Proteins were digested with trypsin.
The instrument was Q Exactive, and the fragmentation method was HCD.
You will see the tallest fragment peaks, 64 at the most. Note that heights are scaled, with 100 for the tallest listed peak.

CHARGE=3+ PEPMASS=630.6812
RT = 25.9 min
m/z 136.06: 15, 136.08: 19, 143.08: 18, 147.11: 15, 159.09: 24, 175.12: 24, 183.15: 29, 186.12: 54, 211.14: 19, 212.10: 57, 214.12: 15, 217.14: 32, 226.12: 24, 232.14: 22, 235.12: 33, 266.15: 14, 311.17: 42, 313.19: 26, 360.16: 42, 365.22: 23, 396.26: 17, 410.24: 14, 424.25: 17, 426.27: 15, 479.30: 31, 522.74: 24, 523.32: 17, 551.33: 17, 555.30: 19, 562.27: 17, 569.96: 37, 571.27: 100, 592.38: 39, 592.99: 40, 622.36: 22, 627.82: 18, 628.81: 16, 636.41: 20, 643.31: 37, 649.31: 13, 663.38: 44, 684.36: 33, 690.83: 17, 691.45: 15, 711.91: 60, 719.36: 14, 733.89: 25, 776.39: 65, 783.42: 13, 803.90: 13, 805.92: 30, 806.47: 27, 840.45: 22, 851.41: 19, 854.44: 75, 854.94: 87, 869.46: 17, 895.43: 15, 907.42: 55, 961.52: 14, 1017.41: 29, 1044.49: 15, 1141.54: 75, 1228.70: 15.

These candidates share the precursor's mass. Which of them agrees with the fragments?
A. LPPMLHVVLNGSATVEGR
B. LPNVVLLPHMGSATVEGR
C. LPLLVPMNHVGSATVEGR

LPNVVLLPHMGSATVEGR, choice B. Compare the matched b and y ions: 6 for A, 18 for B and 6 for C.

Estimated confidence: 99%
Matched peaks: 571.27 -> y11++, 1141.54 -> y11, 776.39 -> y8, 907.42 -> y9, 311.17 -> internal PNV, 592.99 -> y17+++, 684.36 -> y13++, 183.15 -> a2, 313.19 -> internal NVV, 733.89 -> y14++, 522.74 -> y10++, 175.12 -> y1, 840.45 -> y16++, 232.14 -> y2, 636.41 -> b6, 211.14 -> b2, 627.82 -> y12++, 562.27 -> y11-H2O++, 396.26 -> a4, 424.25 -> b4, 523.32 -> b5, 426.27 -> internal NVVL, 1044.49 -> y10, 719.36 -> y7, 410.24 -> internal PNVV, 783.42 -> y15++